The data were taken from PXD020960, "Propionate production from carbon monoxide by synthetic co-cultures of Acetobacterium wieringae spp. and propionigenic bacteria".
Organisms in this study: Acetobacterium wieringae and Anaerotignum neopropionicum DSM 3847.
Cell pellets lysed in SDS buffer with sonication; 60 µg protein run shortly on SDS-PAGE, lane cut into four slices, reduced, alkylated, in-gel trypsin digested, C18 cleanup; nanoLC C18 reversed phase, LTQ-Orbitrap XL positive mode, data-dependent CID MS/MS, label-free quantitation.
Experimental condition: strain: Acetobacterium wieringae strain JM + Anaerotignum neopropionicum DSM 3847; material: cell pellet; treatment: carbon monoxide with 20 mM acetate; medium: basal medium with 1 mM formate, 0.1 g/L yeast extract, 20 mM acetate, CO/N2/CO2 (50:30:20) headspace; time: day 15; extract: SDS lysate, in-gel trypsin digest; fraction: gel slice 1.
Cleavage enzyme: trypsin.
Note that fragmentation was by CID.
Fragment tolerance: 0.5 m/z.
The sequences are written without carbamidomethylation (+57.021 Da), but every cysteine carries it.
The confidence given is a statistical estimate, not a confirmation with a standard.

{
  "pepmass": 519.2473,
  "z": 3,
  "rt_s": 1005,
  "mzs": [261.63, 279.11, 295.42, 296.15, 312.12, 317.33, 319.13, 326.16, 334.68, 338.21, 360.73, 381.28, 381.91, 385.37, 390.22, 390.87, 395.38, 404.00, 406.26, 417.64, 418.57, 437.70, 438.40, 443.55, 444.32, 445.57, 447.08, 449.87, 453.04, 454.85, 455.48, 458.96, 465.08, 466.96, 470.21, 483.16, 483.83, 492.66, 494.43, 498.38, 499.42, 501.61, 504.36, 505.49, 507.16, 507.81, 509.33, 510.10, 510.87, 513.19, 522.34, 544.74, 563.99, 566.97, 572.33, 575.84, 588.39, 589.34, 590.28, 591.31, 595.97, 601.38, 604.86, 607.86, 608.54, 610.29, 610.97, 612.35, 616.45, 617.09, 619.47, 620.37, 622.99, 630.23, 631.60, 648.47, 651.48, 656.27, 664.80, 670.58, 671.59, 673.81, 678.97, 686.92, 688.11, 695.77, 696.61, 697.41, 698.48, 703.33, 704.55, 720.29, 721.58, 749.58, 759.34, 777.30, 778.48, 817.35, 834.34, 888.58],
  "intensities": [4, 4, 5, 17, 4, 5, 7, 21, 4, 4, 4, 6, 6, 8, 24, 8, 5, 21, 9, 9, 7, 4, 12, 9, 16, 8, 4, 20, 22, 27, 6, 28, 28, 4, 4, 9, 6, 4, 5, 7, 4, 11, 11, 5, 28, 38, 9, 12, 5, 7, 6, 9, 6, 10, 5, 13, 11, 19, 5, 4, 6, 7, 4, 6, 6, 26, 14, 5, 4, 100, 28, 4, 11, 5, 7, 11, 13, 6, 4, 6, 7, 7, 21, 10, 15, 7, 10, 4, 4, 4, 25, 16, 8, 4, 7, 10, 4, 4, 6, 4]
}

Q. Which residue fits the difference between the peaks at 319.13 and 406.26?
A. The spacing of 87.13 matches serine (S), whose residue mass is 87.03.

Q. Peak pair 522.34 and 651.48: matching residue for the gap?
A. The residue matching the gap of 129.14 is glutamate (E), residue mass 129.04.

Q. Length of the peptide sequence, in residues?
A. Peptide length = 12 residues.

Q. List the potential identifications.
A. LRDHEQEELSHY
Confidence: probable

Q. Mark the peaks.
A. y2 +HY at 319.13, y3 +S at 406.26, y5 +EL at 648.47, y6 +E at 777.30, b4 at 522.34, b5 +E at 651.48, b5^2+ at 326.16, b6^2+ +Q at 390.22, b7^2+ +E at 454.85, b9^2+ +EL at 575.84, b10^2+ +S at 619.47, b11^2+ +H at 688.11, b4-H2O at 504.36, b9-H2O^2+ at 566.97, b11-H2O^2+ at 678.97, b4-H2O M+1 at 505.49, y6 M+1 at 778.48

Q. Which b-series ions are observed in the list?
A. b4, b5, b6, b7, b9, b10 and b11.

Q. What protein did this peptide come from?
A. Glycine--tRNA ligase (glyQS, A0A136WIX2, Anaerotignum neopropionicum), residues 262 to 273.